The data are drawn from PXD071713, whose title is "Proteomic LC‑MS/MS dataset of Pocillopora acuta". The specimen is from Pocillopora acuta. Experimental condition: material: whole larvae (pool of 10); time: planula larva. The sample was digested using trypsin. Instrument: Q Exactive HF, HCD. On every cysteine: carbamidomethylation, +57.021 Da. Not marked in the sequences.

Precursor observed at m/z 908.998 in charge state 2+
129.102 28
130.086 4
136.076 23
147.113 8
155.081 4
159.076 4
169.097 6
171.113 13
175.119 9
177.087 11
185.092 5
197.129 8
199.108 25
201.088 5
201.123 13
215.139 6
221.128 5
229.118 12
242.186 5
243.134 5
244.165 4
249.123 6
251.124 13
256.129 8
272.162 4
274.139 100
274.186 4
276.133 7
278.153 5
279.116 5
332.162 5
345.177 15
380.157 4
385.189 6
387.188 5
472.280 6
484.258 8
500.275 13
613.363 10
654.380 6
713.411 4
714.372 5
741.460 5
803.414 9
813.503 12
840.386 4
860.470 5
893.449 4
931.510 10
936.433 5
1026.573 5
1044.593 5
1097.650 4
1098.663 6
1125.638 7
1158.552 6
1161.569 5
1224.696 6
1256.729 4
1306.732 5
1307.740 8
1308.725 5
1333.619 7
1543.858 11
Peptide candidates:
1) VETGILKPGMVVTFAPTG	almost certain
Chemical formula: C83H137N19O24S | Calculated mass: 1815.9805 Da | Backbone bonds with an ion: 11 of 17 | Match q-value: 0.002 | Observed mass: 1815.981 Da | Peptide ends: one end was not made by the enzyme
Fragment matches:
- 155.081: internal PG
- 159.076: y2-H2O
- 169.097: internal AP
- 171.113: internal GI
- 177.087: y2
- 199.108: internal PT
- 201.123: a2
- 221.128: internal TF-CO
- 229.118: b2
- 242.186: internal LK
- 249.123: internal TF
- 256.129: y3-H2O
- 272.162: internal TGI
- 274.139: y3
- 345.177: y4
- 385.189: internal PGMV
- 387.188: b4
- 472.280: a5
- 484.258: internal PGMVV
- 500.275: b5
- 613.363: b6
- 654.380: b13-H2O++
- 741.460: b7
- 1026.573: b10
- 1125.638: b11
- 1224.696: b12
- 1307.740: b13-H2O
- 1308.725: b13-NH3
- 1543.858: b15